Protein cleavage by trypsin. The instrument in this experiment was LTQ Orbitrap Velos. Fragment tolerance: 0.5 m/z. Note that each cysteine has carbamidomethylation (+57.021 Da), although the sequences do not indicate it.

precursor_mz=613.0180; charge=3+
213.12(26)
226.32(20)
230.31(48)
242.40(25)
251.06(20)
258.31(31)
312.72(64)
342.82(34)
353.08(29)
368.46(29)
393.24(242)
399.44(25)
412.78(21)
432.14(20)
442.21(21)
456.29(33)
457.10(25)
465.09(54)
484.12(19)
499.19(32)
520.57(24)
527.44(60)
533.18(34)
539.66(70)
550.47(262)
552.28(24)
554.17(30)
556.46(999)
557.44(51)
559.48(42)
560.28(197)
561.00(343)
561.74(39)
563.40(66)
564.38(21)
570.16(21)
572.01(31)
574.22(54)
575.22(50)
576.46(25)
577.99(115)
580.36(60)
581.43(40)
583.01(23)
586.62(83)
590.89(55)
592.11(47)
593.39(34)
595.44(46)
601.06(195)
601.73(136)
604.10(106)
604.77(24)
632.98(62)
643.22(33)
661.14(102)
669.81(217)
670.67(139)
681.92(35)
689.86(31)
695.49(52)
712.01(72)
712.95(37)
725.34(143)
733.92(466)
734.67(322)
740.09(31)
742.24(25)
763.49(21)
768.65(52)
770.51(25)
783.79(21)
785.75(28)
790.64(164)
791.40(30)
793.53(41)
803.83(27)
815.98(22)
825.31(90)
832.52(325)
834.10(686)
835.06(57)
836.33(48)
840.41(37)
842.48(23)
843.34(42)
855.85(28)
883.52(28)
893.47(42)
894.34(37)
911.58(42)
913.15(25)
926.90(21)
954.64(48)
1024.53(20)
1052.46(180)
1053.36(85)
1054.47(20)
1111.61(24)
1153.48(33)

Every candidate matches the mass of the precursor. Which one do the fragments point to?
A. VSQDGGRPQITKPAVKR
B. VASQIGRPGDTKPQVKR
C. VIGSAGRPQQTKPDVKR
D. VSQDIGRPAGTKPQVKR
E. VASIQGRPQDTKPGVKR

VASIQGRPQDTKPGVKR (E). Matches (b and y ions) = 4 for A, 8 for B, 5 for C, 2 for D and 16 for E.

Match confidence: 99%
Identified fragments: 393.24 is y7++ | 499.19 is b5 | 550.47 is y15-H2O+++ | 661.14 is y12-H2O++ | 669.81 is y12++ | 725.34 is y13-H2O++ or y13-NH3++ | 733.92 is y13++ | 790.64 is y14++ | 825.31 is y15-H2O++ or y15-NH3++ | 834.10 is y15++ | 1052.46 is b10 | 1053.36 is b10 isotope | 1153.48 is b11